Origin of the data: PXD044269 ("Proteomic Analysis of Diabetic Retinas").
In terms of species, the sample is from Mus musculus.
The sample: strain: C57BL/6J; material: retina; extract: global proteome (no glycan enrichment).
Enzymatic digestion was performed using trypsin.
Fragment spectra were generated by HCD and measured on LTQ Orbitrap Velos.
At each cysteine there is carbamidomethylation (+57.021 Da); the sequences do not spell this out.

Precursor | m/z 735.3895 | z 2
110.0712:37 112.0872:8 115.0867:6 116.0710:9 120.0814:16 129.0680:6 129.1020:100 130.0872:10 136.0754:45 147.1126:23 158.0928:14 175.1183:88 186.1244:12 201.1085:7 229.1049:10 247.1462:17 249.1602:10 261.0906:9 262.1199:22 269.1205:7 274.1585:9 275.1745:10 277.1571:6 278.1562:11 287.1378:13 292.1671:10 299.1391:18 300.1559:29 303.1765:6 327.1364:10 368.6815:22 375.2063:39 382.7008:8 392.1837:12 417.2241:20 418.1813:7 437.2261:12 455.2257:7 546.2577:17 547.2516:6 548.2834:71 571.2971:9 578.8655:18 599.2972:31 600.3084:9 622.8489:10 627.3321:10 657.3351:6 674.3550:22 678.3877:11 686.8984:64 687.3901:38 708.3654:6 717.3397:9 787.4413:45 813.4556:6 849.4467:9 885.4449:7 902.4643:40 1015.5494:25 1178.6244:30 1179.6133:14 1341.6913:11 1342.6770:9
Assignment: KYYLDLKENQR
Confidence: confident, 99%
PTMs: none; Calculated mass: 1468.7674 Da; Matched intensity: 34%; Cleavages seen: 10 of 10; Order not fixed by the main ion series: none
Annotated peaks:
y1 175.1183
y2 303.1765
y3 417.2241
y4 546.2577
y5 674.3550
y6 787.4413
y7 902.4643
y8 1015.5494
y9 1178.6244
y10 1341.6913
b2 292.1671
b3 455.2257
y1-NH3 158.0928
y5-NH3 657.3351
y7-NH3 885.4449
b2-H2O 274.1585
b3-H2O 437.2261
immonium R-NH3 112.0872
immonium Y 136.0754